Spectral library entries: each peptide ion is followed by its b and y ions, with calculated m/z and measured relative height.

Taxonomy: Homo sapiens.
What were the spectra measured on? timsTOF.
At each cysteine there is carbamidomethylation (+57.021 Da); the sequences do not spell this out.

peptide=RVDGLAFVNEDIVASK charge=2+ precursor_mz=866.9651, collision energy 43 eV
(517.334, 100) <y5>
(759.415, 99) <b7>
(858.483, 83) <b8>
(404.250, 81) <y4>
(1216.596, 69) <b11>
(371.204, 62) <b3>
(612.346, 53) <b6>
(541.309, 52) <b5>
(1101.569, 44) <b10>
(875.447, 26) <y8>

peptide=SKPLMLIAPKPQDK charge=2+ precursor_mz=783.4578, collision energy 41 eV
(783.436, 100) <y7>
(854.517, 61) <b8>
(896.520, 48) <y8>
(615.346, 42) <y5>
(1140.645, 28) <y10>
(712.399, 21) <y6>
(1009.604, 18) <y9>

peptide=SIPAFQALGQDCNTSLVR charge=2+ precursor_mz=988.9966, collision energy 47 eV
(1092.510, 100) <y9>
(575.351, 94) <y5>
(964.452, 81) <y8>
(516.282, 78) <b5>
(474.303, 70) <y4>
(689.394, 50) <y6>
(387.271, 48) <y3>
(715.377, 38) <b7>
(849.425, 37) <y7>
(1262.616, 35) <y11>
(1679.817, 28) <y15>
(1149.532, 26) <y10>
(1333.653, 23) <y12>